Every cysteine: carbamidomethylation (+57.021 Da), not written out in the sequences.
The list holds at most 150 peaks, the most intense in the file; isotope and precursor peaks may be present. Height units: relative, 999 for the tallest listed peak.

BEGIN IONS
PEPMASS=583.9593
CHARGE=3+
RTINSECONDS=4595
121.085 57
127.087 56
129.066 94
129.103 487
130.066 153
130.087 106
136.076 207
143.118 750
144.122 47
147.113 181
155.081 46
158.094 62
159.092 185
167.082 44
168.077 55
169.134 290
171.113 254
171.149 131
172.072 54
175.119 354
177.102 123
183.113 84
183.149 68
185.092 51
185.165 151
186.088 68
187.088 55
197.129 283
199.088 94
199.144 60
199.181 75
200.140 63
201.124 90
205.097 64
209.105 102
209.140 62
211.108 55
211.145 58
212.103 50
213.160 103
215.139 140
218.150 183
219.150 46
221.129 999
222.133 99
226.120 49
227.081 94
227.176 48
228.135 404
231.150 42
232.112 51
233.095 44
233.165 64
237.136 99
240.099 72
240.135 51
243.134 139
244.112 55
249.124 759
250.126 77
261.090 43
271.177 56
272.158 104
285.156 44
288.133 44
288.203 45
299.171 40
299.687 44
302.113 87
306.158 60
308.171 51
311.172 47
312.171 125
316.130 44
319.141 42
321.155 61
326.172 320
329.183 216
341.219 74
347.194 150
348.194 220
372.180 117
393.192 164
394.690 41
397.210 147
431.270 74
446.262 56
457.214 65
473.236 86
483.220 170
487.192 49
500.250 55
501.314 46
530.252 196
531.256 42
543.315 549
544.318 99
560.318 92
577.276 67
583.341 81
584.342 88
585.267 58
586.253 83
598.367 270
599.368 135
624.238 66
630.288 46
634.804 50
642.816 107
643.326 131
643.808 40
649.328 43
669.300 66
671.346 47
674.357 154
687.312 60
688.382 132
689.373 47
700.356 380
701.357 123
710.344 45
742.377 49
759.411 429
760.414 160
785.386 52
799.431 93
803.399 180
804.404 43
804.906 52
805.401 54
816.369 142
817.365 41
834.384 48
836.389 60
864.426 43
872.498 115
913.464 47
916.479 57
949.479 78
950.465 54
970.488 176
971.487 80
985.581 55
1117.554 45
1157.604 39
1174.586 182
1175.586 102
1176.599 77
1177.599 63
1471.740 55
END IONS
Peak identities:
147.113 → y1 +K
218.150 → y2 +A
347.194 → y3 +E
446.262 → y4 +V
543.315 → y5 +P
272.158 → y5²⁺
674.357 → y6 +M
803.399 → y7 +E
916.479 → y8 +I
687.312 → b5
834.384 → b6 +F
129.103 → y1-H2O
130.087 → y1-NH3
200.140 → y2-H2O
201.124 → y2-NH3
329.183 → y3-H2O
785.386 → y7-H2O
240.099 → b2-H2O
185.092 → b3-NH3²⁺
483.220 → b4-H2O
669.300 → b5-H2O
816.369 → b6-H2O
326.172 → int(PVE)
397.210 → int(PVEA)
457.214 → int(EMPV)
577.276 → int(KDWF)
159.092 → immonium W
544.318 → y5 M+1
804.404 → y7 M+1
817.365 → b6-H2O M+1
Ranked matches:
1. EQKDWFIEMPVEAK | high
PTMs: none; Calculated monoisotopic mass: 1748.8444 Da; Intensity explained: 24%; Bond coverage: 9 of 13; Source protein: Microtubule-associated protein (MAP2, A0ABI7YUH5); Order not shown by the fragments: E1-W5

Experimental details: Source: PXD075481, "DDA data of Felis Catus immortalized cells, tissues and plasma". Sample organism: Felis catus. Experimental condition: material: brain tissue; health: healthy. The digesting enzyme was trypsin. Instrument: Q Exactive HF; fragmentation: HCD.